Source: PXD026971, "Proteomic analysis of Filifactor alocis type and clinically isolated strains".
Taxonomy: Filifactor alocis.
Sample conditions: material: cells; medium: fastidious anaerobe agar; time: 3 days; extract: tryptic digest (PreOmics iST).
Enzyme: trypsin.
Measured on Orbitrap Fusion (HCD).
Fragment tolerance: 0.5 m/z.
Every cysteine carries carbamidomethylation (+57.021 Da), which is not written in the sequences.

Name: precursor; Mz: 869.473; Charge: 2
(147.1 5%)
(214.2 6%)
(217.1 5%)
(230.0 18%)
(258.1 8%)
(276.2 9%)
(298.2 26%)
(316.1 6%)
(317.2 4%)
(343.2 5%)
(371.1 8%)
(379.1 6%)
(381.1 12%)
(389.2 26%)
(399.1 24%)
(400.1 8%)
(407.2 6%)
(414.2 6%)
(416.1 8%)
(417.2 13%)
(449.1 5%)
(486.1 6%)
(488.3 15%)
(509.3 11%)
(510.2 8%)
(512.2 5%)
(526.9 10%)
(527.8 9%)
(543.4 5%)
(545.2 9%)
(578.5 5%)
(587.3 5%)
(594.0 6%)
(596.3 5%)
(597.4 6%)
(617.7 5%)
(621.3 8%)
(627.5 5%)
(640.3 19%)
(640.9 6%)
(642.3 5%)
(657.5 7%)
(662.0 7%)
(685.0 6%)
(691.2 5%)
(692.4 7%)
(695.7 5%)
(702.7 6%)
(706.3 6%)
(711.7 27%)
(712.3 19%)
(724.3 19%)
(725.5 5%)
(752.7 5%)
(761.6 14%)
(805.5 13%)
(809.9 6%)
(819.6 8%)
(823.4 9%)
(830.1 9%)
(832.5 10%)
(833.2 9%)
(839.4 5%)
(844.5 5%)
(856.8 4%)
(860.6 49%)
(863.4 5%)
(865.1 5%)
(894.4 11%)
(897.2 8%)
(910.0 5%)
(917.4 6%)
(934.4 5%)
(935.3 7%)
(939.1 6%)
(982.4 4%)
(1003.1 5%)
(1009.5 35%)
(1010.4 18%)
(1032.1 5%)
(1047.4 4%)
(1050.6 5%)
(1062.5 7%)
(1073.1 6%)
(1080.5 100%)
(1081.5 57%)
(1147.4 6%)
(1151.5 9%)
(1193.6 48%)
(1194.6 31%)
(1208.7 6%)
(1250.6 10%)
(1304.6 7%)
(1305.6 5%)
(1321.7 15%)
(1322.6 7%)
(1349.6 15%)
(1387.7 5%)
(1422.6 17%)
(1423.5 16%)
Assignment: ESVTQIADAVHVVLEK (prob. 99%)
Mods: none | Molecular formula: C76H128N20O26 | Theoretical neutral mass: 1736.9309 Da | Share of listed intensity explained: 64% | Protein: Cell shape-determining protein MreB (mreB, D6GR72) | Location: 254-269 | Protein's organism: Filifactor alocis | Order not fixed by the main ion series: E1-S2
Peak assignments:
  147.1 y1
  217.1 b2
  258.1 y2-H2O
  276.2 y2
  298.2 b3-H2O
  316.1 b3
  371.1 y3-H2O
  389.2 y3
  399.1 b4-H2O
  417.2 b4
  488.3 y4
  545.2 b5
  587.3 y5
  597.4 y11^2
  640.3 b6-H2O
  706.3 y6-H2O
  712.3 b7-NH3 or y13^2
  724.3 y6
  725.5 y6+i
  761.6 y14^2
  805.5 y7-H2O
  823.4 y7
  844.5 b8
  860.6 precursor-H2O^2
  894.4 y8
  1009.5 y9
  1010.4 y9+i
  1062.5 y10-H2O
  1080.5 y10
  1081.5 y10+i
  1151.5 b11
  1193.6 y11
  1194.6 y11+i
  1250.6 b12
  1304.6 y12-NH3
  1305.6 y12-NH3+i
  1321.7 y12
  1322.6 y12+i
  1349.6 b13
  1422.6 y13
  1423.5 y13+i